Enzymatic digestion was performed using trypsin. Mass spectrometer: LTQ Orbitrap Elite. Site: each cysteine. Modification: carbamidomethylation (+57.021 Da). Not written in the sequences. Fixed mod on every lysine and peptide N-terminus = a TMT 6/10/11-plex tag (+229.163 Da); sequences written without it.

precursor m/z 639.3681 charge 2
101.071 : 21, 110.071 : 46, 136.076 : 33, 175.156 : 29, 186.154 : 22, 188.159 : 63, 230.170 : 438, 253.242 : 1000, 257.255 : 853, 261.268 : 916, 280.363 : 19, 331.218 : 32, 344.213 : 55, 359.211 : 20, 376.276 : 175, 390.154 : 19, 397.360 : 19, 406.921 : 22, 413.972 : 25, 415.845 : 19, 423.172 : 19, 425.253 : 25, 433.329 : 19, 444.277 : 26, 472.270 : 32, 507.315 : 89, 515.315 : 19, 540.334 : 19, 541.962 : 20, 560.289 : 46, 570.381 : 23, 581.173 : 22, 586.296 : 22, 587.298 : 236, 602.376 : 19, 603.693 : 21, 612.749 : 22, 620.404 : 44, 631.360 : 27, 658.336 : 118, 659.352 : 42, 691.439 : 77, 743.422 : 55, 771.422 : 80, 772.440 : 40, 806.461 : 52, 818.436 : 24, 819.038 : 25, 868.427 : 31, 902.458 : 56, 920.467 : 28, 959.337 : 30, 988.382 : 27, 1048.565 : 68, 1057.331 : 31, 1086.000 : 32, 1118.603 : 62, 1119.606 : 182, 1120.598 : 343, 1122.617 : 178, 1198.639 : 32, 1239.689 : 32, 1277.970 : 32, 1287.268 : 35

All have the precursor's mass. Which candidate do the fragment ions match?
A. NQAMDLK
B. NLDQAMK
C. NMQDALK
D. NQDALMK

The answer is D, NQDALMK. Tally of matched b and y ions: 5 for A, 5 for B, 3 for C and 11 for D.

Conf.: 0.99
Annotation:
y1: 376.276
y2: 507.315
y3: 620.404
y4: 691.439
y5: 806.461
b1: 344.213
b2: 472.270
b3: 587.298
b4: 658.336
b5: 771.422
b6: 902.458
a2: 444.277
a5: 743.422
immonium Q: 101.071
intact tag: 230.170